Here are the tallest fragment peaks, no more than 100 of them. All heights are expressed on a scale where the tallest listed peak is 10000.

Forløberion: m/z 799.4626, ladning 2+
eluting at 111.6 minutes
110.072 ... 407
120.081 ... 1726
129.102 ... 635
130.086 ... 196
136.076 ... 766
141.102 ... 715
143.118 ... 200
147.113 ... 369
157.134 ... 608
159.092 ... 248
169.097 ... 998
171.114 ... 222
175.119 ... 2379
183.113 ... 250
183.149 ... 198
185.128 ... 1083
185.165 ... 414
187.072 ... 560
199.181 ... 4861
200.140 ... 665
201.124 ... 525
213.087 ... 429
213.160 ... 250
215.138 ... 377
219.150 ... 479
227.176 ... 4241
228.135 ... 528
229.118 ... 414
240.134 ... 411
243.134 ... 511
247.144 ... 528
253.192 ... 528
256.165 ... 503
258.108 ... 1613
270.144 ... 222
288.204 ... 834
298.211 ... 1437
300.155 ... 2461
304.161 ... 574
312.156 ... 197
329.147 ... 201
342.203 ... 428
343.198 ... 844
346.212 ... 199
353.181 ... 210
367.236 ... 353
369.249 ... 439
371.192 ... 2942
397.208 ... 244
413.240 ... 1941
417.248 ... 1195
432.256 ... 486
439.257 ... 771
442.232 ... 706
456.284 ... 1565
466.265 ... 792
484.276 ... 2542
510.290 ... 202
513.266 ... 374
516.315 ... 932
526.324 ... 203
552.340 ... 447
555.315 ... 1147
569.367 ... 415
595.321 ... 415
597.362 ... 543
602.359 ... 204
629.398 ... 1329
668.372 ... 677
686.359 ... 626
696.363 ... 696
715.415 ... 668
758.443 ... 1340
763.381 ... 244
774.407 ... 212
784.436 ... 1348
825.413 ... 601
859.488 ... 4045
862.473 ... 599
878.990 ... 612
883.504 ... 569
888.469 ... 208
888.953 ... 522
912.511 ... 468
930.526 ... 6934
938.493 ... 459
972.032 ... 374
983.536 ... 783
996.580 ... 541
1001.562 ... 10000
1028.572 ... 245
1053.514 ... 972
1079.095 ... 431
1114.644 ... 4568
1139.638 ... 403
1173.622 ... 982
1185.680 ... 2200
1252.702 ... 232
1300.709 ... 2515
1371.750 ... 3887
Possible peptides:
* LLADALAATELVLER 0.99
Calculated mass: 1596.9087 Da | Mass error: +1.2 ppm | Matched intensity: 69% | Precursor neutral mass: 1596.911 Da | Order not shown by the fragments: none
Interpreted peaks: {"int. LA-CO": 157.134, "y1+": 175.119, "int. LA": 185.128, "int. LV-CO": 185.165, "int. AD": 187.072, "a2+": 199.181, "int. LV": 213.160, "int. EL-CO": 215.138, "b2+": 227.176, "int. EL": 243.134, "int. ALA": 256.165, "int. ADA": 258.108, "b3+": 298.211, "int. LAD": 300.155, "y2+": 304.161, "int. ELV": 342.203, "int. LADA": 371.192, "b4+": 413.240, "y3+": 417.248, "a5+": 456.284, "b5-H2O+": 466.265, "b5+": 484.276, "y4+": 516.315, "a6+": 569.367, "b6+": 597.362, "y5+": 629.398, "y6+": 758.443, "y7+": 859.488, "y8-H2O+": 912.511, "y8+": 930.526, "y9+": 1001.562, "y10+": 1114.644, "y11+": 1185.680, "y12+": 1300.709, "y13+": 1371.750}

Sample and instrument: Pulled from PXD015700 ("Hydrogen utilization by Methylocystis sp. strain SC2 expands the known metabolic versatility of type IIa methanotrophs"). Organism of origin: Methylocystis hydrogenophila. Sample details: strain: SC2; material: cells. Digest: trypsin. Note that the instrument was Q Exactive.